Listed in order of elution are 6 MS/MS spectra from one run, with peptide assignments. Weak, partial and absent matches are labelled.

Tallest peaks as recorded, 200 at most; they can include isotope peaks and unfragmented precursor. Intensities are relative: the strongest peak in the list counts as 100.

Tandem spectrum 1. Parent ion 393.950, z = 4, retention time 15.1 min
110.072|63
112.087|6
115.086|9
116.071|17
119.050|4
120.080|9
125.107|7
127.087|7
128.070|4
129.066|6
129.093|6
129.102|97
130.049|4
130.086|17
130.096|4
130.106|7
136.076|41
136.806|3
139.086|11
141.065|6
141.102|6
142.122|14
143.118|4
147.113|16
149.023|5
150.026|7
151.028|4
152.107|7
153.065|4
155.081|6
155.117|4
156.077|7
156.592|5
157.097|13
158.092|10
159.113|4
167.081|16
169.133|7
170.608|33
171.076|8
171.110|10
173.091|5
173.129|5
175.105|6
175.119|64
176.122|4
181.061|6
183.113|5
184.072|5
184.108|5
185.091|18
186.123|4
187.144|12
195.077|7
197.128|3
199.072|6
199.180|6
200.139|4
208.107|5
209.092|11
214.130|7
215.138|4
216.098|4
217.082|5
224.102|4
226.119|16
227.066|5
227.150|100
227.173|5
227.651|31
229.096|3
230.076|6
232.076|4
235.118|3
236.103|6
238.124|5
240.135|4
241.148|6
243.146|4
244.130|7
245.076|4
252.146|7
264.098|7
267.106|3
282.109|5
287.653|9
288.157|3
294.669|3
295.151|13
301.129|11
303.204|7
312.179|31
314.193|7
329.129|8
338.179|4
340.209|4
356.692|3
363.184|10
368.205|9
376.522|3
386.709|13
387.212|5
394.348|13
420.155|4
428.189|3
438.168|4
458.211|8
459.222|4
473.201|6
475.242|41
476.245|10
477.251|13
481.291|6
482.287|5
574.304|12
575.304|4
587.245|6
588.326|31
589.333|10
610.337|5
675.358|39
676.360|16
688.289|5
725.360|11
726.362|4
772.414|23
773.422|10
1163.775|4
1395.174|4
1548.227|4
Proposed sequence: LTN(+0.98)KNNDPSLYHR [30%]; alternatively LTNKN(+0.98)NDPSLYHR [30%]; alternatively LTNKNN(+0.98)DPSLYHR [25%]
Identified fragments under the best match: 110.072 is imm(H), 112.087 is imm(R-17), 136.076 is imm(Y), 156.592 is y2^2+, 158.092 is y1-17, 175.119 is y1, 176.122 is y1 M+1, 187.144 is a2, 197.128 is b2-18, 215.138 is b2, 238.124 is y3^2+, 294.669 is y4^2+, 295.151 is y2-17, 312.179 is y2, 338.179 is y5^2+, 386.709 is y6^2+, 387.212 is y6^2+ M+1, 458.211 is y3-17, 459.222 is internal-TN(+0.98)KN, 475.242 is y3, 476.245 is y3 M+1, 588.326 is y4, 589.333 is y4 M+1, 675.358 is y5, 676.360 is y5 M+1, 772.414 is y6, 773.422 is y6 M+1

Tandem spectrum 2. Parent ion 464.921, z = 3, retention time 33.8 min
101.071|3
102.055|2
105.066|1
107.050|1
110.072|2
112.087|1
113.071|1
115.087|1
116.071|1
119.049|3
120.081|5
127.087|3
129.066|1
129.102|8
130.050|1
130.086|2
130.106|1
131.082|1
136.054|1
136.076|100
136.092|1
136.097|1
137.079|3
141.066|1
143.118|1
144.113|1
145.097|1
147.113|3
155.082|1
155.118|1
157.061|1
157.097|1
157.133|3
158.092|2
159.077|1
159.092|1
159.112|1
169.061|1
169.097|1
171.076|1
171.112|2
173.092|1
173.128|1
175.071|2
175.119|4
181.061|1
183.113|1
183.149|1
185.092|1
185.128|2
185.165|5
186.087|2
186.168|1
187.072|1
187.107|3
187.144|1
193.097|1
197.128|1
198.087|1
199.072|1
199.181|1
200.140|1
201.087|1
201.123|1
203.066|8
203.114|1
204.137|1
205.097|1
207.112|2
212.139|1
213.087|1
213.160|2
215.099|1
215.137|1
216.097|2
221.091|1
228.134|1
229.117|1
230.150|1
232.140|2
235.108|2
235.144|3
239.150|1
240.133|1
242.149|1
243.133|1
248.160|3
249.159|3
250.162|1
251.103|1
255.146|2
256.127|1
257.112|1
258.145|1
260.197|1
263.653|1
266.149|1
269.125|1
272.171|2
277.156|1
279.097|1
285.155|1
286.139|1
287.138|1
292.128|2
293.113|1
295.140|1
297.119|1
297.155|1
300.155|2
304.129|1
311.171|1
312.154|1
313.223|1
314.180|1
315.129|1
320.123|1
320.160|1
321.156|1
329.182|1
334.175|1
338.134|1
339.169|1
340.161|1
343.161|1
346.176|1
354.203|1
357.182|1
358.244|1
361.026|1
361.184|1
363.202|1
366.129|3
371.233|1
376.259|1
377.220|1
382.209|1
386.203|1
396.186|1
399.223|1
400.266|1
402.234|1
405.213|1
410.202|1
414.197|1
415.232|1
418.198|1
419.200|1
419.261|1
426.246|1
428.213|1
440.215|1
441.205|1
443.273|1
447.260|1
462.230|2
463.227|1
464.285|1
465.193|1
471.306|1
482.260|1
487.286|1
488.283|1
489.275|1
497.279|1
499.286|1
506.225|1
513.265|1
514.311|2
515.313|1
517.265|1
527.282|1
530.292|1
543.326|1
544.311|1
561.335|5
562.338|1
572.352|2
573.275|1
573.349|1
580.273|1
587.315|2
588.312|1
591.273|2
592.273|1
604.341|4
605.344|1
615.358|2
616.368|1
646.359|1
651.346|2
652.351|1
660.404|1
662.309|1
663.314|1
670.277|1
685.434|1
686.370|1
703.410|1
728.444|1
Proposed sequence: LADVAGYVGQK(+43.01)TK [75%]
Identified fragments: 101.071 is imm(Q), 116.071 is y2-17^2+, 129.066 is internal-AG, 129.102 is y1-18, 130.086 is y1-17, 130.106 is y1-18 M+1, 136.076 is imm(Y), 137.079 is imm(Y) M+1, 143.118 is internal-VA-28, 147.113 is y1, 157.097 is internal-VG, 157.133 is a2, 158.092 is internal-GQ-28, 159.077 is internal-AD-28, 171.112 is internal-VA, 185.128 is b2, 186.087 is internal-GQ, 187.072 is internal-AD, 193.097 is internal-GY-28, 221.091 is internal-GY, 228.134 is internal-VAG, 230.150 is y2-18, 248.160 is y2, 285.155 is internal-VGQ, 286.139 is internal-ADV, 292.128 is internal-AGY, 300.155 is b3, 320.160 is internal-GYV, 343.161 is internal-DVAG, 399.223 is b4, 402.234 is y3-17, 419.261 is y3, 499.286 is a6, 527.282 is b6, 530.292 is y4-17, 587.315 is y5-17, 604.341 is y5, 605.344 is y5 M+1, 703.410 is y6

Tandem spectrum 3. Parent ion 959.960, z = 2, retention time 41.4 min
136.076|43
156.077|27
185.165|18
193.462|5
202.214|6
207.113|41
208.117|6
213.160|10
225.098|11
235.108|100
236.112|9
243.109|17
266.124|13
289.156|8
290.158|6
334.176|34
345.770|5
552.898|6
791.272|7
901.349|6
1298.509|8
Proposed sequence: AYVIVNDSC(+57.02)YHQLVTH [60%]
Identified fragments: 136.076 is imm(Y), 156.077 is y1, 185.165 is internal-VI-28, 207.113 is a2, 208.117 is a2 M+1, 213.160 is internal-VI, 235.108 is b2, 236.112 is b2 M+1, 266.124 is internal-HQ, 334.176 is b3

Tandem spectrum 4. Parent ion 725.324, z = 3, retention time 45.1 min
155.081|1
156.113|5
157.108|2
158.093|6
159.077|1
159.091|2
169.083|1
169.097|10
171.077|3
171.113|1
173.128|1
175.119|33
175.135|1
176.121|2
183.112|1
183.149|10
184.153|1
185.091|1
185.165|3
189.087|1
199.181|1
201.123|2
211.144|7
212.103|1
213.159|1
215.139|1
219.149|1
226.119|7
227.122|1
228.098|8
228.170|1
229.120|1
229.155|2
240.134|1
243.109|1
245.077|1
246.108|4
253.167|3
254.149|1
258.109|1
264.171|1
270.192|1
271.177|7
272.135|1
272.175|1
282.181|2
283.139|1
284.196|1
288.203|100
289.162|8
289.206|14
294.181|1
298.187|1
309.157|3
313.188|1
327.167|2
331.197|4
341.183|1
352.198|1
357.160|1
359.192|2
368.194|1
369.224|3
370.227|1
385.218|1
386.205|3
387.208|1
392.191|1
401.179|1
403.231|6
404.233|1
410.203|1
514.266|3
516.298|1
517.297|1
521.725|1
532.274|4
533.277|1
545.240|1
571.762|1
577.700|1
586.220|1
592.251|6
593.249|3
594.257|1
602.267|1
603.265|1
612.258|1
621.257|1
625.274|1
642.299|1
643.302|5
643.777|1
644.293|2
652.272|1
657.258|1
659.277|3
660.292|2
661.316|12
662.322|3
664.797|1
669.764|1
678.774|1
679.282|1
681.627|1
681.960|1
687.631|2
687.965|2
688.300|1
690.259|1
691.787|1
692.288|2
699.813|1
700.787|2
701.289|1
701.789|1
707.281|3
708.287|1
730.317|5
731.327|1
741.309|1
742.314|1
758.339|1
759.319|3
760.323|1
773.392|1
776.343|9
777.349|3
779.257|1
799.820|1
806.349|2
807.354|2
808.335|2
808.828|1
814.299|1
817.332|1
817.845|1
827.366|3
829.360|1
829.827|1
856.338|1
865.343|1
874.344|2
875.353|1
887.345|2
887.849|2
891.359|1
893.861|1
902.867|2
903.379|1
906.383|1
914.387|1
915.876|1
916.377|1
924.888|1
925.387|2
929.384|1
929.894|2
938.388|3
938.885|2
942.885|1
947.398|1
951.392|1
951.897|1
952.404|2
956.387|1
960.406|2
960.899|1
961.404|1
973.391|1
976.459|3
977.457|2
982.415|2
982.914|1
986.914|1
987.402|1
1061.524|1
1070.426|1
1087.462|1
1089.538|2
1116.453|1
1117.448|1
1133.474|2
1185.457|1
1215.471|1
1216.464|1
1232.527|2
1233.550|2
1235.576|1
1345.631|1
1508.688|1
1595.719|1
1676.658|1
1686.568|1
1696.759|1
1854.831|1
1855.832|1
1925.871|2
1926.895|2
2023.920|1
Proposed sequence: no reliable match

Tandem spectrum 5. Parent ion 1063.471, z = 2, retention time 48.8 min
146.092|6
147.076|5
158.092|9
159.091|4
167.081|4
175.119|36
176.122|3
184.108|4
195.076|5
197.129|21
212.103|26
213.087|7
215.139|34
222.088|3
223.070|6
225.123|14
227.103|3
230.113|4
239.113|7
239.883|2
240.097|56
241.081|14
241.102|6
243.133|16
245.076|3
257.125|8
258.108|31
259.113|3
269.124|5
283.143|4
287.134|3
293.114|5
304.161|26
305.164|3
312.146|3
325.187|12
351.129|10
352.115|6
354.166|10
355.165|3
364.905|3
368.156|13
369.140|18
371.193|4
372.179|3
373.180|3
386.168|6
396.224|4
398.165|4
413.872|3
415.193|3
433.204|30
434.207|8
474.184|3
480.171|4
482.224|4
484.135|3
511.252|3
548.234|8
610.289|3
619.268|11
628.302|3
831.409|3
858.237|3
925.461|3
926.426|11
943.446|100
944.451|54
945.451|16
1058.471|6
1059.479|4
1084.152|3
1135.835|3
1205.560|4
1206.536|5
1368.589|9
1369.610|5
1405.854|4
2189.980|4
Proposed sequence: ELEQQEYFDPNLADEER with an M+1 precursor [99%]
Residues whose order the peaks leave open: E1-L2, Y7-F8, P10-L12
Identified fragments: 158.092 is y1-17, 175.119 is y1, 176.122 is y1 M+1, 184.108 is internal-PN-28, 212.103 is internal-PN, 213.087 is internal-DP, 215.139 is a2, 225.123 is b2-18, 230.113 is internal-EQ-28, 240.097 is internal-EQ-18, 241.102 is internal-EQ-18 M+1, 243.133 is b2, 245.076 is internal-DE, 257.125 is internal-QQ, 258.108 is internal-EQ, 259.113 is internal-EQ M+1, 287.134 is y2-17, 293.114 is internal-EY, 304.161 is y2, 305.164 is y2 M+1, 325.187 is internal-PNL, 354.166 is b3-18, 368.156 is internal-EQQ-18, 371.193 is internal-LEQ, 372.179 is b3, 386.168 is internal-EQQ, 396.224 is internal-PNLA, 415.193 is y3-18, 433.204 is y3, 434.207 is y3 M+1, 482.224 is b4-18, 511.252 is internal-PNLAD, 548.234 is y4, 610.289 is b5-18, 619.268 is y5, 628.302 is b5, 926.426 is y8-17, 943.446 is y8, 944.451 is y8 M+1, 945.451 is y8 M+2, 1058.471 is y9, 1059.479 is y9 M+1, 1368.589 is y11

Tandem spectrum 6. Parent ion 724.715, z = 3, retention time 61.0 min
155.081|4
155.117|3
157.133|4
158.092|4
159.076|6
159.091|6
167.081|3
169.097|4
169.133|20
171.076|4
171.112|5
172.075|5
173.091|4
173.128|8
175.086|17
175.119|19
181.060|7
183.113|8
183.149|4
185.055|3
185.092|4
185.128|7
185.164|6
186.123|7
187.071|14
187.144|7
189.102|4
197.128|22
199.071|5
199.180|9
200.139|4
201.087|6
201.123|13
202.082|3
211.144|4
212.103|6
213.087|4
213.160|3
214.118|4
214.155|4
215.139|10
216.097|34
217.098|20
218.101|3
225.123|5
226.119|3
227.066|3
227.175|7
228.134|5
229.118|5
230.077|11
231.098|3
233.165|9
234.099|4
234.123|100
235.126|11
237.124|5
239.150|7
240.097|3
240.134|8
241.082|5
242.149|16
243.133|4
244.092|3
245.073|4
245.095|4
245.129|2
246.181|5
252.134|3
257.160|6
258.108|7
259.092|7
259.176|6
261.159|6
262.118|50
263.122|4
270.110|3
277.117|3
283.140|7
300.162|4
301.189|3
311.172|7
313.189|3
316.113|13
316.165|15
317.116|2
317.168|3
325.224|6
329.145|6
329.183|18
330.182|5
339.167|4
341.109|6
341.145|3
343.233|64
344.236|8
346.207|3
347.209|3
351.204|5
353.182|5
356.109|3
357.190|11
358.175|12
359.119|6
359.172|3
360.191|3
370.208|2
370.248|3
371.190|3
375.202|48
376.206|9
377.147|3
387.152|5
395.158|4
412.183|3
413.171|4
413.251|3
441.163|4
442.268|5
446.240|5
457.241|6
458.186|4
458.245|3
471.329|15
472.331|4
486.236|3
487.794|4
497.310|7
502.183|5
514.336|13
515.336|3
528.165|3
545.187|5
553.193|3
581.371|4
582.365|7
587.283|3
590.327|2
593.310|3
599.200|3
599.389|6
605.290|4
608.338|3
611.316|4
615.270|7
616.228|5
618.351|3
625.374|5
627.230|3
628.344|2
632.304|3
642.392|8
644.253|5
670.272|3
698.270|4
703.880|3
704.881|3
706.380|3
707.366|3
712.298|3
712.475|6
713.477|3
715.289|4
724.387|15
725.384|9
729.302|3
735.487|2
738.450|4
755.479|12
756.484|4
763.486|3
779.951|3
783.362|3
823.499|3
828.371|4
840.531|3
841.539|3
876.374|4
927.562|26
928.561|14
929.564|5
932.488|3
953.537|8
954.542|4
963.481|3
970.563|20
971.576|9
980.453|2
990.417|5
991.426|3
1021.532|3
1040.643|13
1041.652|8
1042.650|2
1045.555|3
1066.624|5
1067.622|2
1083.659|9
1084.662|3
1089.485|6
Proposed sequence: NFLAGEEDNVISQIQK(+43.01)PVK [90%]
Residues whose order the peaks leave open: N1-F2, G5-E6, E7-D8, V18-K19
Identified fragments: 234.123 is a2, 235.126 is a2 M+1, 240.097 is internal-AGE-18, 242.149 is internal-LAG, 245.095 is b2-17, 246.181 is y2, 258.108 is internal-AGE, 262.118 is b2, 263.122 is b2 M+1, 311.172 is internal-ISQ-18, 313.189 is y5-17^2+, 316.113 is internal-GEE, 317.116 is internal-GEE M+1, 325.224 is y3-18, 329.145 is internal-DNV, 329.183 is internal-ISQ, 341.109 is internal-EDN-18, 343.233 is y3, 344.236 is y3 M+1, 347.209 is a3, 357.190 is b3-18, 358.175 is b3-17, 359.119 is internal-EDN, 370.208 is internal-QIQ, 371.190 is internal-LAGE, 375.202 is b3, 376.206 is b3 M+1, 387.152 is internal-AGEE, 413.251 is internal-IQK(+43.01), 442.268 is y7^2+, 446.240 is b4, 457.241 is internal-SQIQ, 458.186 is internal-EDNV, 458.245 is internal-SQIQ M+1, 486.236 is b5-17, 497.310 is y4-17, 514.336 is y4, 515.336 is y4 M+1, 615.270 is b6-17, 625.374 is y5-17, 632.304 is b6, 642.392 is y5, 738.450 is y6-17, 755.479 is y6, 756.484 is y6 M+1, 876.374 is b8, 953.537 is y8-17, 954.542 is y8-17 M+1, 970.563 is y8, 990.417 is b9, 991.426 is b9 M+1, 1066.624 is y9-17, 1067.622 is y9-17 M+1, 1083.659 is y9, 1084.662 is y9 M+1, 1089.485 is b10

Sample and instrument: The proteins had been digested by trypsin. Fragmentation: HCD.